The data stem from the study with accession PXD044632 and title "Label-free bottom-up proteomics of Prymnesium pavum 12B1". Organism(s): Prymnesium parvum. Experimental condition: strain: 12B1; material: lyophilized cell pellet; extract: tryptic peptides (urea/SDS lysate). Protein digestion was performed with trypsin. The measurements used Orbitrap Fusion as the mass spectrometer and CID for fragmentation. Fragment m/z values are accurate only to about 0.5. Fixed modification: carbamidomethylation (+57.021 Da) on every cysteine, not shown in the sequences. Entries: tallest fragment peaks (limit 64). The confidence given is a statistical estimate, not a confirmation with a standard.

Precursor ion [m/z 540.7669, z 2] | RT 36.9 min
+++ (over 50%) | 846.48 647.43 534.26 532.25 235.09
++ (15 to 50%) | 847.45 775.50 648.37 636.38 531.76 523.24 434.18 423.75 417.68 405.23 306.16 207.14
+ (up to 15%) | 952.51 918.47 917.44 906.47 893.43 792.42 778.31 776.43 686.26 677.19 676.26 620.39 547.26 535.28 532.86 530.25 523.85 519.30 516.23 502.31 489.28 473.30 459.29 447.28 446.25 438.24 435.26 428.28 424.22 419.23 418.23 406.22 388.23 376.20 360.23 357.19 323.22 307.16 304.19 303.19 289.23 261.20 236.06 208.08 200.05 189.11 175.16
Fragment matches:
  175.16 y1
  207.14 a2
  235.09 b2
  304.19 y2
  306.16 b3
  405.23 y3
  406.22 y3 M+1
  423.75 y7++
  434.18 b4
  435.26 b4 M+1
  459.29 y8++
  516.23 y4-H2O
  519.30 a5
  530.25 b5-NH3
  532.25 parent-H2O++
  534.26 y4
  535.28 y4 M+1
  547.26 b5
  647.43 y5
  648.37 y5 M+1
  676.26 b6
  677.19 b6 M+1
  775.50 y6
  776.43 y6 M+1
  846.48 y7
  847.45 y7 M+1
  906.47 b8
  917.44 y8
  918.47 y8 M+1
Candidate sequences:
1) YAAQLETER, probability 0.99
PTMs: none | Formula: C46H73N13O17 | Intensity explained: 69% | Bonds covered: 8 of 8 | Protein match: Uncharacterized protein (AB1Y20_011041, A0AB34ILR7) | Precursor neutral mass: 1079.519 Da | Order not fixed by the main ion series: none